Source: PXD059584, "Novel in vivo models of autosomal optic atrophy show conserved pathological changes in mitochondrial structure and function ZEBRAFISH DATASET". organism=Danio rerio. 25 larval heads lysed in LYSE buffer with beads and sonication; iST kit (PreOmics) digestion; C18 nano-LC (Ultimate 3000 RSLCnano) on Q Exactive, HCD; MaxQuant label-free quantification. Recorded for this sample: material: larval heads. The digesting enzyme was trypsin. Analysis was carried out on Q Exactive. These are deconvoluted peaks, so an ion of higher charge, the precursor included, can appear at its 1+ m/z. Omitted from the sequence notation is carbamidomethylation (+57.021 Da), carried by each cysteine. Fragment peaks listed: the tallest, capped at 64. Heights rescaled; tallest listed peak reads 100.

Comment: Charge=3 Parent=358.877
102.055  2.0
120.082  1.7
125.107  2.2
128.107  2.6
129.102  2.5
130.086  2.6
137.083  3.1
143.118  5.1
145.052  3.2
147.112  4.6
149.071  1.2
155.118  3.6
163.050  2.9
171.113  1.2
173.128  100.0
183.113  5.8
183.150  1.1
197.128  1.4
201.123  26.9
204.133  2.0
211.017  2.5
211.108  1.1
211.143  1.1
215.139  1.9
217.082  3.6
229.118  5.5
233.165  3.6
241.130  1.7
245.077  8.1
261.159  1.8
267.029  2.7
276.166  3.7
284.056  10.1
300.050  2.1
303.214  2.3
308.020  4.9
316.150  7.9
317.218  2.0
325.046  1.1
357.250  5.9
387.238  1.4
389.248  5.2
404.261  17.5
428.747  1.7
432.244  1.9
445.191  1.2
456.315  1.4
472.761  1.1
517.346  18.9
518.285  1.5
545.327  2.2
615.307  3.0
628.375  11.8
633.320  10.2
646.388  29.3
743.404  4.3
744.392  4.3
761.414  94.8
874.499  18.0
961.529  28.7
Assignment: LSLDELTRK (99%)
Chemical formula: C46H83N13O16
Intensity explained: 80%
Bond coverage: 8 of 8
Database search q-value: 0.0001
From protein: Sodium/potassium-transporting ATPase subunit alpha (atp1a1a.1, Q9DGL6)
Position in protein: 49-57
Order taken from the database: none
Peaks accounted for: 147.112: y1; 303.214: y2; 404.261: y3; 517.346: y4; 646.388: y5; 761.414: y6; 874.499: y7; 961.529: y8; 201.123: b2; 129.102: y1-H2O; 130.086: y1-NH3; 387.238: y3-NH3; 628.375: y5-H2O; 743.404: y6-H2O; 744.392: y6-NH3; 428.747: y7-H2O 2+; 183.113: b2-H2O; 173.128: a2; 197.128: internal-LT-H2O; 215.139: internal-LT; 217.082: internal-DE-CO; 229.118: internal-LD; 245.077: internal-DE; 316.150: internal-SLD; 445.191: internal-SLDE; 102.055: immonium E